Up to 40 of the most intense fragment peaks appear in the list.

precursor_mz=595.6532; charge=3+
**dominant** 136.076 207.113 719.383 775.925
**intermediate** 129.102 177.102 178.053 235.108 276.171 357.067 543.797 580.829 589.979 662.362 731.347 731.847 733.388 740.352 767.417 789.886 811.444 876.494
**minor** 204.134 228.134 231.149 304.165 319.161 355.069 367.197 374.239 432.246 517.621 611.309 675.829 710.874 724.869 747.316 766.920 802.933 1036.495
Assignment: YALNYQRPPLHIDK(cam) (prob. 50%); alternatively YALNYQRPPLHID(cam)K (prob. 25%)
Precursor neutral mass: 1783.938 Da
What each peak is (first sequence): y1 (204.134), y2 (319.161), y3 (432.246), y7 (876.494), y9 2+ (580.829), y10 2+ (662.362), y11 2+ (719.383), y12 2+ (775.925), y12 3+ (517.621), y13 2+ (811.444), b2 (235.108), y11-NH3 2+ (710.874), y12-H2O 2+ (766.920), y12-NH3 2+ (767.417), y13-NH3 2+ (802.933), a2 (207.113), precursor-NH3 3+ (589.979), int. LN (228.134), imm. Y (136.076)

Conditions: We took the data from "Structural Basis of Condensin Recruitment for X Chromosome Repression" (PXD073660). Sample: Caenorhabditis elegans. The study asks how the C. elegans dosage compensation condensin IDC is recruited to the X chromosomes and identifies SDC-3 as an adaptor binding the DPY-27 elbow. Purified recombinant condensin IDC subcomplexes and SDC-3 fragments were cross-linked with BS3 and analysed by cross-linking mass spectrometry to support cryo-EM structural modelling. Digest: trypsin. The mass spectrometer used for acquisition was Orbitrap Ascend.